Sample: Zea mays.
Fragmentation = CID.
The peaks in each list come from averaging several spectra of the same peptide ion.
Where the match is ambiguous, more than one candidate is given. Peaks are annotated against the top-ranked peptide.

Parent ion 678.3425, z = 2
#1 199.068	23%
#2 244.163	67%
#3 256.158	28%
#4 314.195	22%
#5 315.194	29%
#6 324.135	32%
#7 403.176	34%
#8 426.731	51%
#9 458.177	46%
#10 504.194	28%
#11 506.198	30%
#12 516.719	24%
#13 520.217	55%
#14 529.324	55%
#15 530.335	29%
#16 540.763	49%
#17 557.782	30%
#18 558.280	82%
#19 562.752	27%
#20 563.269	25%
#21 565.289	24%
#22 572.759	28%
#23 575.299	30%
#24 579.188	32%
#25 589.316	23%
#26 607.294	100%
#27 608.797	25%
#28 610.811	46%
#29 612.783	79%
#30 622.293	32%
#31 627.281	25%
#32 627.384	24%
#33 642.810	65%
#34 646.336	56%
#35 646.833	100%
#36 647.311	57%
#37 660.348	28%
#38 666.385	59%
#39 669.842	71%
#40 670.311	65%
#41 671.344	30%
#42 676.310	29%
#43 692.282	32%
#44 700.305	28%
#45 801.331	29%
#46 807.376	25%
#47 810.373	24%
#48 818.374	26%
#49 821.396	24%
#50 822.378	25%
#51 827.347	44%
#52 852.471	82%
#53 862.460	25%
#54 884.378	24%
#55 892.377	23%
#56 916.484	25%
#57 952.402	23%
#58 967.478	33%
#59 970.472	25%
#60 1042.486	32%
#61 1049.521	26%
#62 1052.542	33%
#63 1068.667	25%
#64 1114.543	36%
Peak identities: y_2 = 244.16; y_3 = 315.19; y_5 = 529.32; y_6 = 666.39; y_7 = 852.47; y_7²⁺ = 426.73; y_8 = 967.48; y_9 = 1114.54; y_9²⁺ = 557.78; y_10²⁺ = 607.29; y_11²⁺ = 642.81; b_5 = 504.19; b_7 = 827.35; y_10-CH4SO²⁺ = 575.30; y_11-CH4SO²⁺ = 610.81; prec-CH4SO²⁺ = 646.34; prec-NH3²⁺ = 669.84; y_5 iso1 = 530.34
Proposed peptide: AAVM[+15.9949]DWHTLAPK, probability 99%
PTMs: oxidation on M4
Calculated monoisotopic mass: 1354.6704 Da
Backbone bonds with an ion: 9 of 11